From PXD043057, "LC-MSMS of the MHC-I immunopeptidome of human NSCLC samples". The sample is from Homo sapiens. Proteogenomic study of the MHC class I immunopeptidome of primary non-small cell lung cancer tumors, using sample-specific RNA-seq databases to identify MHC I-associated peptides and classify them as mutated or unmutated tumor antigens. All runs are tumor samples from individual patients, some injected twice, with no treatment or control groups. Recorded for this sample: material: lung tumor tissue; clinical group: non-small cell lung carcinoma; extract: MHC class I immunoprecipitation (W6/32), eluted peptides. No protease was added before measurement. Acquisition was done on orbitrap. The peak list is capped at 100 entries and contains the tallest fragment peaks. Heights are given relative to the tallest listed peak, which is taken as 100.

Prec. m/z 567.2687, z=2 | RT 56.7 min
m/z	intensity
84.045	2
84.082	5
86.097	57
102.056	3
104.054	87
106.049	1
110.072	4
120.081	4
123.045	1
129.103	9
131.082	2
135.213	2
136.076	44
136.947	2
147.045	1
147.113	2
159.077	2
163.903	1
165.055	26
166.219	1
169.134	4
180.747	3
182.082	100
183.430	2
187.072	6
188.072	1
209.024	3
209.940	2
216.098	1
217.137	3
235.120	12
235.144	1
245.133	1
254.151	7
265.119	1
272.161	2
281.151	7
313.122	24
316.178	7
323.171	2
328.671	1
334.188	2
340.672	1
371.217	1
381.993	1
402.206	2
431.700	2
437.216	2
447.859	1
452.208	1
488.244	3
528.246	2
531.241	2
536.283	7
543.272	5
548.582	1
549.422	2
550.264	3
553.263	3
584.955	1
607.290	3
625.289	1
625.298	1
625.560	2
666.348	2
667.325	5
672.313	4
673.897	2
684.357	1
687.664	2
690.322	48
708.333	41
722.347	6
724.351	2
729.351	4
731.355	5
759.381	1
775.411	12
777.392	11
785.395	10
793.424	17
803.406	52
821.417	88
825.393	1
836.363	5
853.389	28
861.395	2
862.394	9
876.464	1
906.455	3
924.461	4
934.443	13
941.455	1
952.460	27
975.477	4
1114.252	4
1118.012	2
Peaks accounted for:
- 182.082: y1+
- 313.122: y2+
- 235.120: b2+
- 334.188: b3+
- 550.264: b5+
- 607.290: b6+
- 708.333: b7+
- 821.417: b8+
- 952.460: b9+
- 316.178: b3-H2O+
- 690.322: b7-H2O+
- 803.406: b8-H2O+
- 402.206: b8-H2O++
- 934.443: b9-H2O+
- 793.424: a8+
- 924.461: a9+
- 131.082: int GT-CO
- 159.077: int GT
- 187.072: int EG
- 217.137: int LM-CO
- 245.133: int LM
- 254.151: int GTL-H2O
- 272.161: int GTL
- 84.045: E-H2O immonium
- 86.097: L/I immonium
- 102.056: E immonium
- 104.054: M immonium
- 110.072: H immonium
- 136.076: Y immonium
Peptide: HPVSEGTLMY - 0.99
Theoretical neutral mass: 1132.5223 Da
Error: +0.5 ppm
Bond coverage: 7 of 9
Order taken from the database: H1-P2, S4-E5